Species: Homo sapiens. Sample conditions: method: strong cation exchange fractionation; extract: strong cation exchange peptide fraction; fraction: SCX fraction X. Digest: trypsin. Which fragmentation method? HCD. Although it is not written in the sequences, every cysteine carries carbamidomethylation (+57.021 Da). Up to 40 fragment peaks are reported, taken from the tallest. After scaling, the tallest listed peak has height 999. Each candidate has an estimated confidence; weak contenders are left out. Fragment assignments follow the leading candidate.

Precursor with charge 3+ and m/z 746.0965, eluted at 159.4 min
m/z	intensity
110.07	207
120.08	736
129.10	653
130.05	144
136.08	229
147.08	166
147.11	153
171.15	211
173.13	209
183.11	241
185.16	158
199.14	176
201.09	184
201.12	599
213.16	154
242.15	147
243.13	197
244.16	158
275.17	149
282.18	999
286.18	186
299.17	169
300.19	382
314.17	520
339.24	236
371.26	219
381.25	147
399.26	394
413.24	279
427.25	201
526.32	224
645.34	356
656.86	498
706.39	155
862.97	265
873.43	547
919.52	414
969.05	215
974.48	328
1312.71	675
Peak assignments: 147.11 (y1), 275.17 (y3), 645.34 (y6), 873.43 (y8), 974.48 (y9), 1312.71 (y12), 656.86 (y12^2), 706.39 (y13^2), 862.97 (y16^2), 919.52 (y17^2), 969.05 (y18^2), 201.12 (b2), 300.19 (b3), 399.26 (b4), 129.10 (y1-18), 183.11 (b2-18), 282.18 (b3-18), 381.25 (b4-18), 173.13 (a2), 371.26 (a4), 171.15 (int(VV-28)), 185.16 (int(VL-28)), 199.14 (int(VV)), 201.09 (int(EA)), 213.16 (int(VL)), 242.15 (int(LGA)), 243.13 (int(LE)), 286.18 (int(SVV)), 314.17 (int(LEA)), 339.24 (int(PLK)), 413.24 (int(VLEA)), 427.25 (int(LEAL))
Assignment: LSVVLEALVPLKTPMPCLGAK
Certainty: very strong, 99%
Lower-ranked matches: n/a
PTMs: only the fixed ones
Chemical formula: C102H178N24O27S2
Organism: Homo sapiens